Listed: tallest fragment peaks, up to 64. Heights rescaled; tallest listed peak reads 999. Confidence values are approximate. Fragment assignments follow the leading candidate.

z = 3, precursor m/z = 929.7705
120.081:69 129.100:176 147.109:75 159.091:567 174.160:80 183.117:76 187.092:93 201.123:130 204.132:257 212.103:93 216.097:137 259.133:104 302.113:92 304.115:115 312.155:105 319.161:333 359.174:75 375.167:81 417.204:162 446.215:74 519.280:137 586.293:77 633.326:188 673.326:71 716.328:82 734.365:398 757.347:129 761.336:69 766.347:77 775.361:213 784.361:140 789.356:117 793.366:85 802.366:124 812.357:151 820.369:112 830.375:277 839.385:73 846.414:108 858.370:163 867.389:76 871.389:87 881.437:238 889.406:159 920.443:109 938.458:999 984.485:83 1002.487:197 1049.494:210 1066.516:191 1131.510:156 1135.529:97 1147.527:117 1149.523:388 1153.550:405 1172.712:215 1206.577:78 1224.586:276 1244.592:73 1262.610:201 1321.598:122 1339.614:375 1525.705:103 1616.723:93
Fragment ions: [(204.132, "y2"), (319.161, "y3"), (519.280, "y5"), (633.326, "y6"), (734.365, "y7"), (881.437, "y8"), (938.458, "y9"), (1066.516, "y10"), (1153.550, "y11"), (1224.586, "y12"), (1339.614, "y13"), (1525.705, "y14"), (201.123, "b2"), (775.361, "b7"), (889.406, "b9"), (1002.487, "b10"), (1149.523, "b11"), (1262.610, "b12"), (359.174, "y7-NH3^2"), (920.443, "y9-H2O"), (1049.494, "y10-NH3"), (1135.529, "y11-H2O"), (1206.577, "y12-H2O"), (1321.598, "y13-H2O"), (312.155, "b3-H2O"), (757.347, "b7-H2O"), (871.389, "b9-H2O"), (984.485, "b10-H2O"), (1131.510, "b11-H2O"), (1244.592, "b12-H2O"), (212.103, "internal PN"), (216.097, "internal SQ"), (302.113, "internal WD"), (304.115, "internal SES"), (120.081, "imm(F)"), (159.091, "imm(W)")]
Best match: ISESPNFGGIM[Oxidation]LWDASQGFTNTVDGK
Posterior probability: 0.99
Formula: C122H183N31O42S
Calculated monoisotopic mass: 2786.2858 Da
Error: +1.4 ppm
Intensity explained: 71%
Backbone bonds with an ion: 17 of 25
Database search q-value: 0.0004
Measured neutral mass: 2786.290 Da
Residues whose order the peaks leave open: I1-S2, E3-F7, T22-V23, G25-K26

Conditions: The peptides come from proteins digested with trypsin.